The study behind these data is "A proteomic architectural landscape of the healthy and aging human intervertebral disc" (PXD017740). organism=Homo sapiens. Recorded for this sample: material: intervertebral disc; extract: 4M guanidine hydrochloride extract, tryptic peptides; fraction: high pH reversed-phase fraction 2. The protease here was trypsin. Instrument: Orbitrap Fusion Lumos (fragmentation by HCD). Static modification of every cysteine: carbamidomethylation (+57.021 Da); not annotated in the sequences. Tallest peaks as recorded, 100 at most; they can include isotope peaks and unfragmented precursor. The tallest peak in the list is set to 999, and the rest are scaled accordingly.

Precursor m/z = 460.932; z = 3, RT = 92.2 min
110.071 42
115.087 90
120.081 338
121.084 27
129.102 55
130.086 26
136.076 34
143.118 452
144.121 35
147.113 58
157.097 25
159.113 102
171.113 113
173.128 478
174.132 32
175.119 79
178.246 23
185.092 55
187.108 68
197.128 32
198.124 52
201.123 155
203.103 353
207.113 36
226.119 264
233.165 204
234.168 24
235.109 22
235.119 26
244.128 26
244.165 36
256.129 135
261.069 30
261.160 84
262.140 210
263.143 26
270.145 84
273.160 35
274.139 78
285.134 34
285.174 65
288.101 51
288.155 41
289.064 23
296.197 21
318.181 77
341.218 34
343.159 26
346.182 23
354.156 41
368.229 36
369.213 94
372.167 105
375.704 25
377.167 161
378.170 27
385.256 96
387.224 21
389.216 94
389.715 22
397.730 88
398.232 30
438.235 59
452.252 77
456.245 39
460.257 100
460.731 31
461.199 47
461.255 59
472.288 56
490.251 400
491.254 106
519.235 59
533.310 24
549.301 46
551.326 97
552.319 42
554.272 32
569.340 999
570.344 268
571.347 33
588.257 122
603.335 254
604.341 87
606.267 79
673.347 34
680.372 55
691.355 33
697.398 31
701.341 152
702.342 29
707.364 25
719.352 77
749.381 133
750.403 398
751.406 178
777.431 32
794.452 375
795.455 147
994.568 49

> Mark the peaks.
y1 (175.119), y3 (385.256), y4 (472.288), y5 (569.340), y5²⁺ (285.174), y6 (697.398), y7 (794.452), y7²⁺ (397.730), y9 (994.568), b2 (201.123), b3 (288.155), b4 (387.224), y3-NH3 (368.229), y5-H2O (551.326), y5-NH3 (552.319), y6-NH3 (680.372), y7-NH3 (777.431), y7-NH3²⁺ (389.216), b3-H2O (270.145), b4-H2O (369.213), b5-H2O (456.245), a2 (173.128), internal SVS-H2O (256.129), internal SVS (274.139), a2 M+1 (174.132), y7-NH3²⁺ M+1 (389.715), y7²⁺ M+1 (398.232), y5 M+1 (570.344), y5 M+2 (571.347), y7 M+1 (795.455)

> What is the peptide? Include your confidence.
SLSVSIPQPSPLR
Reliability: almost certain, 99%
Lower-ranked matches: -

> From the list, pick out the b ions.
b2, b3 and b4.